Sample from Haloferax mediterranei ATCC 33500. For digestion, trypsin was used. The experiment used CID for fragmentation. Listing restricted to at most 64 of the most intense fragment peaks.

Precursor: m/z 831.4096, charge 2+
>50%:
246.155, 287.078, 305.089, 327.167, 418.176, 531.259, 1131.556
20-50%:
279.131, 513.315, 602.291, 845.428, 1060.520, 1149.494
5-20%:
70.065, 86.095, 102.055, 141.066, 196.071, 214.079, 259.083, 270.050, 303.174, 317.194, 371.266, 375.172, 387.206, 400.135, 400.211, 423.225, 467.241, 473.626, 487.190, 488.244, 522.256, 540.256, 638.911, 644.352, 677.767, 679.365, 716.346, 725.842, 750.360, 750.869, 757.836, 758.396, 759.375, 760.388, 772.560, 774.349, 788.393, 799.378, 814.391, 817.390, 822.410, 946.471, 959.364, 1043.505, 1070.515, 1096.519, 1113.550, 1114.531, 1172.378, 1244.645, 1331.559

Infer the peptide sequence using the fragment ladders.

Neutral precursor mass: 1660.805 Da, from m/z 831.4096 at charge 2+.

y ladder (C-terminus first), start = water + proton (19.018):
y2 246.155: +227.137 = a gap (could be A + R, or L/I + N, or Q + V, in either order)
y3 317.194: +71.039 = A
y5 513.315: +196.121 = a gap (could be P + V, in either order)
y6 644.352: +131.037 = M
y7 758.396: +114.044 = N
y8 845.428: +87.032 = S
y9 946.471: +101.043 = T
y10 1060.520: +114.049 = N
y11 1131.556: +71.036 = A
y12 1244.645: +113.089 = L/I
Between the last y ion and the whole peptide (MH+): 417.17 = a gap (residues unknown)

b series read N-terminus first; origin at a proton (1.007):
b? 305.089: +304.082 = a gap (residues unknown)
b? 418.176: +113.087 = L/I
b? 531.259: +113.083 = L/I
b? 602.291: +71.032 = A
b? 716.346: +114.055 = N
b? 817.390: +101.044 = T
b? 1149.494: +332.104 = a gap (residues unknown)

These singly charged ions give only part of the sequence: [304.082 Da]LLANTSNM[196.121 Da]A[227.137 Da]. Leu and Ile weigh the same, so both are written L.

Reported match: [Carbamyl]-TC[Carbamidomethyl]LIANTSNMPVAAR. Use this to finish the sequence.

Gap 304.082 -> [Carbamyl]-TC[Carbamidomethyl] (304.084)
Gap 196.121 -> PV (196.121)
Gap 227.137 -> AR (227.138)
Calculated mass 1660.803 Da; observed 1660.805 Da.

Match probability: 90%
Fragment matches:
mz,ion
70.065,imm P
86.095,imm L/I
246.155,y2
287.078,b2-H2O
305.089,b2
317.194,y3
387.206,internal C[Carbamidomethyl]LI
418.176,b3
423.225,y8^2
513.315,y5
522.256,y10-NH3^2
531.259,b4
602.291,b5
644.352,y6
679.365,y13^2
716.346,b6
750.869,y14-NH3^2
758.396,y7
759.375,y14^2
799.378,b7-H2O
817.390,b7
822.410,parent-H2O^2
845.428,y8
946.471,y9
1043.505,y10-NH3
1060.520,y10
1113.550,y11-H2O
1114.531,y11-NH3
1131.556,y11
1149.494,b10
1244.645,y12